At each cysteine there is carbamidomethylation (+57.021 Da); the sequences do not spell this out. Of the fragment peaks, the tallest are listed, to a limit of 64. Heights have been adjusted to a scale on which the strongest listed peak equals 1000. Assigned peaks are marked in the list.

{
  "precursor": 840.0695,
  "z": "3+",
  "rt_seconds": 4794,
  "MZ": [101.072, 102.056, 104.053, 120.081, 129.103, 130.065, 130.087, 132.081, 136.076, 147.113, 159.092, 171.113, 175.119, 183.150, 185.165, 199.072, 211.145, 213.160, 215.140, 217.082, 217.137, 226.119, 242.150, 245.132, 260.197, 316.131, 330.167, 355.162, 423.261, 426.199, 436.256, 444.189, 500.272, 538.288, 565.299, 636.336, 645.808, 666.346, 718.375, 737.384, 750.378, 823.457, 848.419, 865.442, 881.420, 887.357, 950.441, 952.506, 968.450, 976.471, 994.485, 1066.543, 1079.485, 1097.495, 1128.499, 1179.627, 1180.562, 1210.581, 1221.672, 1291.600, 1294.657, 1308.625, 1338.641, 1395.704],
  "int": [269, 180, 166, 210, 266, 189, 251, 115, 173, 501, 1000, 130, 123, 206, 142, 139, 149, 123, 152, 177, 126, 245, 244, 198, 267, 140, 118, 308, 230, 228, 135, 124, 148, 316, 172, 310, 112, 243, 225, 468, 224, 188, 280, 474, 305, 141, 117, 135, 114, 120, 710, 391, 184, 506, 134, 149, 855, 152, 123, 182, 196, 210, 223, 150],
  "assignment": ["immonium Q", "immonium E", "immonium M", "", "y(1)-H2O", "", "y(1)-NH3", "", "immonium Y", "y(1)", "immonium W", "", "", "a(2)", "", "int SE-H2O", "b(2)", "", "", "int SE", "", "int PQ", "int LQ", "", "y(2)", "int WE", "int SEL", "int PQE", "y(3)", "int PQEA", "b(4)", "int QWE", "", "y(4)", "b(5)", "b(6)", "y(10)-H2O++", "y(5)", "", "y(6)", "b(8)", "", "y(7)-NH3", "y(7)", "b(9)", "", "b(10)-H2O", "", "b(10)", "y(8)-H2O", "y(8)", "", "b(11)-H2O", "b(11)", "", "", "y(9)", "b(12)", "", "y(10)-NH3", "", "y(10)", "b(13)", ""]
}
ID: PLPQEAGGMSELQWEQAQDYLK
Match confidence: near certain, 99%
Mods: none
Formula: C111H168N28O37S
Explained intensity: 77%
Cleavages seen: 18 of 21
Protein: Matrilysin (MMP7, P09237)
Order taken from the database: P1-L2, P3-Q4

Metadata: organism=Homo sapiens. Recorded for this sample: material: kidney tissue; method: LC-MS/MS, Q Exactive HF. MS2 fragmentation method: HCD.